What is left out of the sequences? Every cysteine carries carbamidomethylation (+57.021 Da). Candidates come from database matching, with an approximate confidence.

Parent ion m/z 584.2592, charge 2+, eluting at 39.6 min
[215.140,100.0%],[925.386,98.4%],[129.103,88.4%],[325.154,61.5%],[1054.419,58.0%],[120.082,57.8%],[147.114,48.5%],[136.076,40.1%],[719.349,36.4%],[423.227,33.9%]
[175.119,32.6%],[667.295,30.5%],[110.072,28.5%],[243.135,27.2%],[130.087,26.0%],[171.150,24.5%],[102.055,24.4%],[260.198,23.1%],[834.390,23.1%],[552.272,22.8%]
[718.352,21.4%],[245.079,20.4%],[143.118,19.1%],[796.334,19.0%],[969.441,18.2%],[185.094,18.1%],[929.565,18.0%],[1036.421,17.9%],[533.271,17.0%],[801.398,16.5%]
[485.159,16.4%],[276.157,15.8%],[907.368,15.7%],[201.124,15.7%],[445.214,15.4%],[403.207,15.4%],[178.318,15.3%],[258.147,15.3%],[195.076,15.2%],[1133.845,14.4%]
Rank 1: LEEQ[Deamidated]DEFEK
ID confidence: 99%
Elemental formula: C50H74N10O22 | Monoisotopic mass: 1166.4979 Da | Precursor mass error: +5.1 ppm | Backbone bonds with an ion: 8 of 8 | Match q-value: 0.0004 | Species: Homo sapiens
Fragment ions: 147.114 [y1], 276.157 [y2], 423.227 [y3], 552.272 [y4], 667.295 [y5], 796.334 [y6], 925.386 [y7], 1054.419 [y8], 243.135 [b2], 129.103 [y1-H2O], 130.087 [y1-NH3], 258.147 [y2-H2O], 907.368 [y7-H2O], 1036.421 [y8-H2O], 215.140 [a2], 245.079 [internal Q[Deamidated]D], 102.055 [immonium E], 120.082 [immonium F]

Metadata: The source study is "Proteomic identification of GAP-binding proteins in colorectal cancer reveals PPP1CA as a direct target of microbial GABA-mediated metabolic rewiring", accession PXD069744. Sampled organism(s): Homo sapiens. Sample conditions: strain: RKO; material: cell lysate; health: colorectal cancer; treatment: glyceraldehyde 3-phosphate. The digest was prepared with trypsin. Instrument: Orbitrap Fusion Lumos; fragmentation: HCD.